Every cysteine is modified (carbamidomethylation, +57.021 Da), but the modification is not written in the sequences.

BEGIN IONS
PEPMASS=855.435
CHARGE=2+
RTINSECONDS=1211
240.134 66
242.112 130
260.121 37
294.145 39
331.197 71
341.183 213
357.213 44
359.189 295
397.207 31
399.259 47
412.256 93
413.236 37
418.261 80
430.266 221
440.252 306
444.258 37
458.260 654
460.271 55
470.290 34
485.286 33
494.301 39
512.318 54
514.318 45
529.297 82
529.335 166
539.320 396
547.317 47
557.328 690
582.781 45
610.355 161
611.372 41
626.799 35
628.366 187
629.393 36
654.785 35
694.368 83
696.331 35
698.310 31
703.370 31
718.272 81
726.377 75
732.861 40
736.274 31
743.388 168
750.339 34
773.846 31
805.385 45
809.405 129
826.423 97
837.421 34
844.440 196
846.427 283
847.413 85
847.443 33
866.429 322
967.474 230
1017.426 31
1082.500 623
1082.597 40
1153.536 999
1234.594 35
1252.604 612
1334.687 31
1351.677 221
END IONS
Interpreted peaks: 242.112 is b3-H2O, 260.121 is b3, 331.197 is a4, 341.183 is b4-H2O, 357.213 is int GTVV, 359.189 is b4, 399.259 is int TVVV, 418.261 is y4, 430.266 is a5, 440.252 is b5-H2O, 458.260 is b5, 529.297 is y5-H2O, 529.335 is a6, 539.320 is b6-H2O, 547.317 is y5, 557.328 is b6, 610.355 is b7-H2O, 626.799 is y12++, 628.366 is b7, 694.368 is y6, 743.388 is b8, 809.405 is y7, 826.423 is b9-H2O, 844.440 is b9, 846.427 is precursor-H2O++, 866.429 is y8, 967.474 is y9, 1082.500 is y10, 1153.536 is y11, 1234.594 is y12-H2O, 1252.604 is y12, 1351.677 is y13
Best hit: TGTVVVADTGDFESIAK, high, 99%
Modifications: none | Chemical formula: C74H120N18O28 | Backbone bonds with an ion: 11 of 16 | Source protein: Transaldolase (DAPK24_023870, A0AAV5R3E3) | Position in protein: 10-26 | Species: Pichia kluyveri | Neutral mass: 1708.855 Da

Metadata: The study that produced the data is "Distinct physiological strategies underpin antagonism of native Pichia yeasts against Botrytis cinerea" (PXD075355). Species listed for the study: Pichia kudriavzevii and Pichia kluyveri. Recorded for this sample: material: cells from culture; treatment: mono-culture. Digested with trypsin. These spectra were measured on timsTOF Pro.